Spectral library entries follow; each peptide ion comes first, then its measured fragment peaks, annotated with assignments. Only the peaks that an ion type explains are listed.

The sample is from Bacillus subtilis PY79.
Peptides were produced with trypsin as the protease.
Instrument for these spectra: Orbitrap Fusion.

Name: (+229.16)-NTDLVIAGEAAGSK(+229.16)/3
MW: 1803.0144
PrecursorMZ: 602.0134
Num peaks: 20
102.05 5 immonium E
230.17 48 intact tag
242.15 3 int IAG
258.11 7 int AGE
376.28 62 y1
463.31 13 y2
502.32 4 y3-H2O
520.33 62 y3
560.29 23 b3
591.37 24 y4
662.41 12 y5
673.37 46 b4
744.45 7 a5
772.44 100 b5
791.45 3 y6
848.47 9 y7
885.53 30 b6
919.51 3 y8
956.57 11 b7
1013.59 6 b8
Estimated probability: 99%

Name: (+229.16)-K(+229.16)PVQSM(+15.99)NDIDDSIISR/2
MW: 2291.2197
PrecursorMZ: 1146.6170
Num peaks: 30
158.09 4 y1-NH3
175.12 18 y1
230.17 95 intact tag
245.13 9 y2-NH3
262.15 7 y2
325.19 5 int PVQ
358.21 6 y3-NH3
375.24 5 y3
488.32 6 y4
557.34 5 y5-H2O
559.43 52 a1
575.35 83 y5
587.43 100 b1
684.48 4 b2
687.88 4 b8^2+
690.38 51 y6
755.56 13 a3
783.55 12 b3
805.41 6 y7
911.61 12 b4
918.49 40 y8
970.65 7 a5
998.64 5 b5
1033.52 4 y9
1114.62 55 precursor-CH4SO^2+
1230.60 4 y11-CH4SO
1310.75 12 b8-CH4SO
1317.63 6 y12-CH4SO
1641.81 33 y15-CH4SO
1653.88 24 b11-CH4SO
Estimated probability: 99%

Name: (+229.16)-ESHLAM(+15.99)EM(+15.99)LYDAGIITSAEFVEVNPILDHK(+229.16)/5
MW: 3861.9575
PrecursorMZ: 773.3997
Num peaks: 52
120.08 11 immonium F
136.08 8 immonium Y
201.09 4 int AE
201.12 5 int VE-CO
219.15 7 int FV-CO
229.12 8 int VE
230.17 12 intact tag
247.14 6 int FV
277.12 5 int EF
288.12 5 int SAE
325.19 4 int NPI
376.19 8 int EFV
376.28 22 y1
439.26 4 int PILD
513.34 58 y2
583.31 19 b3
628.36 23 y3
668.39 5 a4
696.39 23 b4
741.45 26 y4
767.43 28 b5
850.46 7 b6-CH4SO
854.53 6 y5
914.46 23 b6
951.58 70 y6
979.51 9 b7-CH4SO
1015.51 5 a7
1043.50 46 b7
1048.60 4 y7-NH3
1065.63 34 y7
1126.55 41 b8-CH4SO
1164.69 15 y8
1172.53 7 b8-H2O
1190.54 100 b8
1239.63 19 b9-CH4SO
1275.63 22 a9
1293.74 18 y9
1303.62 66 b9
1402.69 6 b10-CH4SO
1438.70 13 a10
1466.69 20 b10
1517.72 45 b11-CH4SO
1539.88 5 y11
1563.71 7 b11-H2O
1581.72 86 b11
1588.76 12 b12-CH4SO
1645.78 26 b13-CH4SO
1652.75 34 b12
1691.77 4 b13-H2O
1709.77 82 b13
1794.86 7 a14
1822.86 10 b14
Estimated probability: 99%